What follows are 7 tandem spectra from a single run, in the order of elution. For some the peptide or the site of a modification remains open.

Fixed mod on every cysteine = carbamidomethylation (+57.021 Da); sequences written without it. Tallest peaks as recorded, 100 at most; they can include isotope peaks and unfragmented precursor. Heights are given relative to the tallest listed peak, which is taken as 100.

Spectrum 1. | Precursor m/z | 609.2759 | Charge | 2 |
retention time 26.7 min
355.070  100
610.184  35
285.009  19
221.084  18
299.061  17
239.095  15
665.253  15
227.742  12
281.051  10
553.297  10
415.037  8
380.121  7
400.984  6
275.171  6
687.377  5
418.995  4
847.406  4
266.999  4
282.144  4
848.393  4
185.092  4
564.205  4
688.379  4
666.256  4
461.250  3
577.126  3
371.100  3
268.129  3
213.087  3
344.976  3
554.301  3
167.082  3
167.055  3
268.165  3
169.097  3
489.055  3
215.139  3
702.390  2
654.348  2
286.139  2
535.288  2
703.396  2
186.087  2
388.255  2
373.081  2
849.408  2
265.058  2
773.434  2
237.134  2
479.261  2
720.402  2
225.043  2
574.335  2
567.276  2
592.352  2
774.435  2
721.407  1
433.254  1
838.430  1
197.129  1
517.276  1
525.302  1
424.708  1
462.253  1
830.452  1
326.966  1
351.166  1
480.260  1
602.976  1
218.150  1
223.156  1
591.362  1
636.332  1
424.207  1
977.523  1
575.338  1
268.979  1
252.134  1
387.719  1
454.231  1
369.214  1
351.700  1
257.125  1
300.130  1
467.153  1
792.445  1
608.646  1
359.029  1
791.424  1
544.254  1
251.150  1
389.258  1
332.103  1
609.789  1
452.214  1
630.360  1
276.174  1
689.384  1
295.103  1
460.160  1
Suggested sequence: PSTPAVTPSPS(ph)P (almost certain)
Matched intensity: 16%
Matched peaks: 167.082 is b2-H2O | 185.092 is b2 | 265.058 is y2-H2O | 268.129 is b3-H2O | 282.144 is y3-H3PO4 | 286.139 is b3 | 380.121 is y3 | 454.231 is b5 | 467.153 is y4 | 525.302 is a6 | 535.288 is b6-H2O | 553.297 is b6 | 554.301 is b6 M+1 | 564.205 is y5 | 567.276 is y6-H3PO4 | 636.332 is b7-H2O | 654.348 is b7 | 665.253 is y6 | 666.256 is y6 M+1 | 838.430 is b9

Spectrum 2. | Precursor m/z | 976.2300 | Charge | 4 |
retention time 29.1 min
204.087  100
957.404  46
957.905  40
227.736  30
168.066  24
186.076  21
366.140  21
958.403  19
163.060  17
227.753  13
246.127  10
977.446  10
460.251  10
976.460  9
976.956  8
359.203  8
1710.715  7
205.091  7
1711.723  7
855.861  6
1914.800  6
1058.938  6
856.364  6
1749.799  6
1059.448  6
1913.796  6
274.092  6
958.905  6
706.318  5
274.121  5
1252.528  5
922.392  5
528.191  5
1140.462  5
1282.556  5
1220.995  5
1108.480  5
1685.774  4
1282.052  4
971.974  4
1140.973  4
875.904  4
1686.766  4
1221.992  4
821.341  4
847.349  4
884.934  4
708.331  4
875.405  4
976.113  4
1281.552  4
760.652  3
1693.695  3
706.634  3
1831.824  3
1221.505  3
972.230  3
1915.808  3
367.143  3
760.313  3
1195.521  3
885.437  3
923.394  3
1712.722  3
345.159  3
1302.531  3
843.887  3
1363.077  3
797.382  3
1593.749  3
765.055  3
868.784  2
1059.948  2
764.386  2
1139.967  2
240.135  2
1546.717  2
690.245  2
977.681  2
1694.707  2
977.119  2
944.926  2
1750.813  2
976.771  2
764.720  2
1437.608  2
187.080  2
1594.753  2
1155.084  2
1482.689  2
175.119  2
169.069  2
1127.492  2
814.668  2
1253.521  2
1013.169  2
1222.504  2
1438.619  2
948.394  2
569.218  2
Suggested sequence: TKPMASVTNAHTASTQAAPAAVTTPTLSSNQGTPTS(ph)PVK (about even)
Matched peaks: 708.331 is y6 | 797.382 is y15 2+ | 884.934 is b18 2+ | 885.437 is b18 2+ M+1 | 971.974 is precursor-NH3 4+ | 972.230 is precursor-NH3 4+ M+1 | 1155.084 is b24 2+ | 1195.521 is y11 | 1593.749 is y15 | 1594.753 is y15 M+1

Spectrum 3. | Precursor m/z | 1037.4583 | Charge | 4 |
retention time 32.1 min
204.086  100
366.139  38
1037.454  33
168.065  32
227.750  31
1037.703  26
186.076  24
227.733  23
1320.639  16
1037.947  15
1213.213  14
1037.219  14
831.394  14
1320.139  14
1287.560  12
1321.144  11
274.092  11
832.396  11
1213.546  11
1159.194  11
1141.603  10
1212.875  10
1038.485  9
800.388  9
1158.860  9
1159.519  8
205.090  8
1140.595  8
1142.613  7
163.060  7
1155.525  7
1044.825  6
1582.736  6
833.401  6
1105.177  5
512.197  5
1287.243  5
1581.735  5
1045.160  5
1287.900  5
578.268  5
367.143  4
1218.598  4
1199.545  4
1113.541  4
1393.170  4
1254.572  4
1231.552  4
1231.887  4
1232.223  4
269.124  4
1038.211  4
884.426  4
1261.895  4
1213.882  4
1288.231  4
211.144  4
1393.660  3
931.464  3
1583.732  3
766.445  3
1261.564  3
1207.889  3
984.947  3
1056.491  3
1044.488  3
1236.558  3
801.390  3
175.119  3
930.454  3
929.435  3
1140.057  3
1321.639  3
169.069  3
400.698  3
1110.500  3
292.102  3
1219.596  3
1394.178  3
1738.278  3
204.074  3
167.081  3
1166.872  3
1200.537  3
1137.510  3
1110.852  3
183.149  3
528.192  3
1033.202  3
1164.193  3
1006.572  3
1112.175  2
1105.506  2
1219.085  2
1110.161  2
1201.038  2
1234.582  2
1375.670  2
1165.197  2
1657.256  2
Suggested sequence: ASQPSPPAHEAGYS(ph)TLAQSYTSDHPSELPEEPSSPQER via the M+2 peak (less likely); or ASQPSPPAHEAGYSTLAQSY(ph)TSDHPSELPEEPSSPQER via the M+2 peak (less likely); or ASQPSPPAHEAGYST(ph)LAQSYTSDHPSELPEEPSSPQER via the M+2 peak (less likely); or ASQPSPPAHEAGYSTLAQS(ph)YTSDHPSELPEEPSSPQER via the M+2 peak (less likely)
Matched peaks (best match): 175.119 is y1 | 269.124 is b3-H2O | 400.698 is y7 2+ | 578.268 is y10 2+ | 800.388 is y7 | 801.390 is y7 M+1 | 929.435 is y8 | 1137.510 is y10-H2O | 1155.525 is y10 | 1581.735 is y14 | 1582.736 is y14 M+1 | 1583.732 is y14 M+2

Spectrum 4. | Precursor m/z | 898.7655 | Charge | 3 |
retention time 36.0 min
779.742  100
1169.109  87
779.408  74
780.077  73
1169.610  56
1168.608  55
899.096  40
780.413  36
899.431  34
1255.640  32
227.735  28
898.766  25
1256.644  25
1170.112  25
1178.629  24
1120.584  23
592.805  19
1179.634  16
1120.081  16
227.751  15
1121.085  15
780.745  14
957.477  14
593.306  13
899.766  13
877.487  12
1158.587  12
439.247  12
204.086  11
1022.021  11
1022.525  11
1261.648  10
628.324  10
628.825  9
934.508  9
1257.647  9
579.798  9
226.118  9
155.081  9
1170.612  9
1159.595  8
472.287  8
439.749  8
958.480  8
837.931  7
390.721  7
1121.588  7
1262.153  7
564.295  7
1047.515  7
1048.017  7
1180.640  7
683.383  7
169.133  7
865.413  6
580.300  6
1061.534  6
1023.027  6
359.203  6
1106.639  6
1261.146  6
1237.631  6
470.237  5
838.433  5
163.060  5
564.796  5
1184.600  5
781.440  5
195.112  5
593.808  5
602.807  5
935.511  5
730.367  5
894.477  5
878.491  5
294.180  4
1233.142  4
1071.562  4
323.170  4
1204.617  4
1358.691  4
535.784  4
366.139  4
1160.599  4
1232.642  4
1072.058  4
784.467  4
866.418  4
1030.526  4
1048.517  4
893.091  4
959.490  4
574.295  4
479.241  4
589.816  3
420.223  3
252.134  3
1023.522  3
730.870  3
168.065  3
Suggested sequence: SSSCGDAELLGQATLPVGS(ph)PSKPLSR (more likely than not)
Matched peaks: 472.287 is y4 | 602.807 is y11 2+ | 784.467 is y7 | 837.931 is y16 2+ | 838.433 is y16 2+ M+1 | 893.091 is precursor-NH3 3+ | 894.477 is y17 2+ | 898.766 is precursor 3+ | 899.096 is precursor 3+ M+1 | 899.431 is precursor 3+ M+2 | 899.766 is precursor 3+ M+3 | 1106.639 is y11-H3PO4 | 1204.617 is y11

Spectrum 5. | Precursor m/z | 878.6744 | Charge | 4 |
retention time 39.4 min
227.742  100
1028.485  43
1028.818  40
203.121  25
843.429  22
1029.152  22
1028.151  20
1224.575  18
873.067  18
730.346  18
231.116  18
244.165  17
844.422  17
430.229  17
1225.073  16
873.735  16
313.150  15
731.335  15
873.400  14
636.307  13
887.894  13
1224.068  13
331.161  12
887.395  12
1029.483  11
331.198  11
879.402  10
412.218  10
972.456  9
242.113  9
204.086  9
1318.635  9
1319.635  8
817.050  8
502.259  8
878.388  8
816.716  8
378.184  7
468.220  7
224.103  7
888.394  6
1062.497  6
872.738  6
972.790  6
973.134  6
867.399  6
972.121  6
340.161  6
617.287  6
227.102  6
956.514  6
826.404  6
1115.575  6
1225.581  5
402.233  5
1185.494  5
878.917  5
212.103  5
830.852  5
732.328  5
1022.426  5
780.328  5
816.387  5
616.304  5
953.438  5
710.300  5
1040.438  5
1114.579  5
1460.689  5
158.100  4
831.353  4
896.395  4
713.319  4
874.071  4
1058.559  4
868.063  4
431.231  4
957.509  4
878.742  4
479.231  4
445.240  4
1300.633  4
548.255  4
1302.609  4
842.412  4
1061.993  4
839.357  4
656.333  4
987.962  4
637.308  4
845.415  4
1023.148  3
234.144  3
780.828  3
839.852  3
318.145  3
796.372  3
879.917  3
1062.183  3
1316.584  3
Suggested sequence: ATSAVPAPNQQPEVFCNQIFINNEWHDAVSK (almost certain)
Matched intensity: 38%; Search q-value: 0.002
Matched peaks: 234.144 is y2 | 242.113 is b3-H2O | 313.150 is b4-H2O | 331.161 is b4 | 340.161 is int(PNQ) | 402.233 is a5 | 412.218 is b5-H2O | 430.229 is b5 | 431.231 is b5 M+1 | 468.220 is int(PNQQ) | 636.307 is int(PAPNQQ) | 637.308 is int(PAPNQQ) M+1 | 656.333 is y6 | 730.346 is y12 2+ | 816.387 is y20 3+ | 816.716 is y20 3+ M+1 | 817.050 is y20 3+ M+2 | 842.412 is y7 | 953.438 is y8-H2O | 972.121 is y24 3+ | 972.456 is y24 3+ M+1 | 972.790 is y24 3+ M+2 | 987.962 is y16 2+ | 1028.151 is y26 3+ | 1028.485 is y26 3+ M+1 | 1028.818 is y26 3+ M+2 | 1029.152 is y26 3+ M+3 | 1224.068 is y20 2+ | 1224.575 is y20 2+ M+1 | 1225.073 is y20 2+ M+2 | 1225.581 is y20 2+ M+3

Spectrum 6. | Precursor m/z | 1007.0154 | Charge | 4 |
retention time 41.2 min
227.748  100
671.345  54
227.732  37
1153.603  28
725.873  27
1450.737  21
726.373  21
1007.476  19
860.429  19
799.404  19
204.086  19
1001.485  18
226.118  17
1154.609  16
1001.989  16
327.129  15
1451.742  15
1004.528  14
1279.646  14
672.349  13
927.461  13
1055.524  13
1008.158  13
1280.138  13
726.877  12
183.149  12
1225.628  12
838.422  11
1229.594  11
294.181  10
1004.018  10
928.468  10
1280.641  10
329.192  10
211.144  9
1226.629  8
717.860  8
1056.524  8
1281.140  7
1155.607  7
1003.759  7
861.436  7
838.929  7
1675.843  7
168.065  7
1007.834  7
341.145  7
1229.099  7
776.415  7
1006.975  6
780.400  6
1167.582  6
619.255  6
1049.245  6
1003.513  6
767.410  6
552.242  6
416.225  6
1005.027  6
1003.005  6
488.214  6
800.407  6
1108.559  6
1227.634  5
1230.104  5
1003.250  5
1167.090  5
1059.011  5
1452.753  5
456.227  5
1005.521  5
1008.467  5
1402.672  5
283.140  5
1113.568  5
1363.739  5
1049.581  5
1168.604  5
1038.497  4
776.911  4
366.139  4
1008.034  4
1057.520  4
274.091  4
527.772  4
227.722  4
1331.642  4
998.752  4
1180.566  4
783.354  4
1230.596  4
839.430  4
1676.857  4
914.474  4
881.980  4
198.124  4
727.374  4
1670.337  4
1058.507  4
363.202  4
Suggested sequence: KLPENFMPPVPITSPIM(ox)NPGGDPQPQGLQQQPSASGPR via the M+1 peak (about even); or KLPENFMPPVPITSPIMNP(ox)GGDPQPQGLQQQPSASGPR via the M+1 peak (less likely); or KLPENFMPPVPITSP(ox)IMNPGGDPQPQGLQQQPSASGPR via the M+1 peak (less likely)
Matched peaks (best match): 183.149 is int(LP-CO) | 198.124 is int(PQ-CO) | 211.144 is int(LP) | 226.118 is int(PQ) | 283.140 is int(PQG) | 294.181 is int(PPV) | 327.129 is int(PGGD) | 329.192 is y3 | 341.145 is int(PEN) | 416.225 is y4 | 488.214 is int(PENF) | 527.772 is b9 2+ | 552.242 is int(PGGDPQ) | 619.255 is int(PENFM) | 671.345 is y7 | 672.349 is y7 M+1 | 725.873 is y14 2+ | 726.373 is y14 2+ M+1 | 726.877 is y14 2+ M+2 | 727.374 is y14 2+ M+3 | 767.410 is b14-H2O 2+ | 776.415 is b14 2+ | 776.911 is b14 2+ M+1 | 799.404 is y8 | 800.407 is y8 M+1 | 838.422 is y16 2+ | 838.929 is y16 2+ M+1 | 839.430 is y16 2+ M+2 | 860.429 is b7 | 861.436 is b7 M+1 | 927.461 is y9 | 928.468 is y9 M+1 | 1001.485 is y20 2+ | 1001.989 is y20 2+ M+1 | 1038.497 is y10-NH3 | 1055.524 is y10 | 1056.524 is y10 M+1 | 1057.520 is y10 M+2 | 1058.507 is y21 2+ | 1059.011 is y21 2+ M+1 | 1108.559 is b21-H2O 2+ | 1153.603 is b10 | 1154.609 is b10 M+1 | 1155.607 is b10 M+2 | 1168.604 is y11 | 1225.628 is y12 | 1226.629 is y12 M+1 | 1227.634 is y12 M+2 | 1363.739 is b12 | 1450.737 is y14 | 1451.742 is y14 M+1 | 1452.753 is y14 M+2 | 1675.843 is y16 | 1676.857 is y16 M+1

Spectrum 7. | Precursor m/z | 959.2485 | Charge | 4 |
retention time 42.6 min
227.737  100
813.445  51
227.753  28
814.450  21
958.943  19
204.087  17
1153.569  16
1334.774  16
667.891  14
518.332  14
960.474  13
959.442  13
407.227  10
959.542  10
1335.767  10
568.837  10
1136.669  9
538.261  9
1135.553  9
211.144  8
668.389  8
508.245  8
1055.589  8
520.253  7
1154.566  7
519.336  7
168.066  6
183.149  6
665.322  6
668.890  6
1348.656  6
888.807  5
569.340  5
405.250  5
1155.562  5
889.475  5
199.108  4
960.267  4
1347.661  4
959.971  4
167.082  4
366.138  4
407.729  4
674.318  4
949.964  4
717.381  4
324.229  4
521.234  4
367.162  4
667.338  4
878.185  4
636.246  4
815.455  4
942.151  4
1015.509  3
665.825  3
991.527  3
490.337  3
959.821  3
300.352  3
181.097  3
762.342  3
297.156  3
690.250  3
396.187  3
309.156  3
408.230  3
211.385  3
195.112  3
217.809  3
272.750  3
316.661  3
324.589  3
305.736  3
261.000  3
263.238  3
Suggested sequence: AS(ph)PATQPPPLLPPSNPGPDATVVGSAPTPLLPPSATAAAK (about even)
Matched peaks: 309.156 is b4-H3PO4 | 324.229 is int(PLL) | 367.162 is int(PGPD) | 396.187 is int(PPSN) | 405.250 is int(PPPL) | 407.227 is y9 2+ | 407.729 is y9 2+ M+1 | 408.230 is y9 2+ M+2 | 518.332 is int(PPPLL) | 519.336 is int(PPPLL) M+1 | 538.261 is b6-H3PO4 | 568.837 is y12 2+ | 569.340 is y12 2+ M+1 | 636.246 is b6 | 667.891 is y14 2+ | 668.389 is y14 2+ M+1 | 668.890 is y14 2+ M+2 | 813.445 is y9 | 814.450 is y9 M+1 | 815.455 is y9 M+2 | 1055.589 is b11-H3PO4 | 1135.553 is b11-H2O | 1136.669 is y12 | 1153.569 is b11 | 1154.566 is b11 M+1 | 1155.562 is b11 M+2 | 1334.774 is y14 | 1335.767 is y14 M+1 | 1347.661 is b13 | 1348.656 is b13 M+1

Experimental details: Proteins were cut into peptides with trypsin. Tandem mass spectra were obtained by HCD.